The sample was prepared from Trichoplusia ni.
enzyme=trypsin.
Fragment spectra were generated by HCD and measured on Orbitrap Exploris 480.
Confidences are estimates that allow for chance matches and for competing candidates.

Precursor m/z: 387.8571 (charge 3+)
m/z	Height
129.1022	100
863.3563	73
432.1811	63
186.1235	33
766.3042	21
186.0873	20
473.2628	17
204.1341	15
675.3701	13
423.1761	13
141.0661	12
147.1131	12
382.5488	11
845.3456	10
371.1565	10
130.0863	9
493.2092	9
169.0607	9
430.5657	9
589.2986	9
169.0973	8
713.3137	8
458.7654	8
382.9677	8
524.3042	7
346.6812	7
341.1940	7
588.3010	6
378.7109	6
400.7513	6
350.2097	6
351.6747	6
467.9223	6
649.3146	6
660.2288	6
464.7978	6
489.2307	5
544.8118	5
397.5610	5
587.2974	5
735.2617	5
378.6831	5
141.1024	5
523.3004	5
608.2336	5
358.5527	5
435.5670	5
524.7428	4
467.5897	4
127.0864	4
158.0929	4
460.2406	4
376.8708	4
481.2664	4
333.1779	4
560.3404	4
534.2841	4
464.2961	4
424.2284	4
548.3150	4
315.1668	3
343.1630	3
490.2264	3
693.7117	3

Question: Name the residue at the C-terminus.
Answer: K, lysine.

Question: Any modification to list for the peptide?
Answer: Affirmative: carbamidomethylation on C8.

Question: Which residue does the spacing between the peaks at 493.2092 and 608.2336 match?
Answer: The separation is 115.0244, consistent with aspartate (D) at residue mass 115.0269.

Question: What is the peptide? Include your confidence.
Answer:
#1 LGKPGTDC[Carbamidomethyl]EGK [secure]

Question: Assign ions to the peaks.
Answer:
| m/z | ion |
|---|---|
| 129.1022 | y1-H2O |
| 130.0863 | y1-NH3 |
| 141.1024 | b3-H2O++ |
| 147.1131 | y1 |
| 186.1235 | y2-H2O |
| 204.1341 | y2 |
| 315.1668 | y3-H2O |
| 333.1779 | y3 |
| 371.1565 | int PGTD |
| 423.1761 | y8-H2O++ |
| 432.1811 | y8++ |
| 493.2092 | y4 |
| 524.7428 | y10++ |
| 608.2336 | y5 |
| 660.2288 | int PGTDC[Carbamidomethyl]E |
| 766.3042 | y7 |
| 845.3456 | y8-H2O |
| 863.3563 | y8 |

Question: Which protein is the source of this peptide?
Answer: Uncharacterized protein LOC113496067 (LOC113496067, A0A7E5VRR3), residues 1104 to 1114.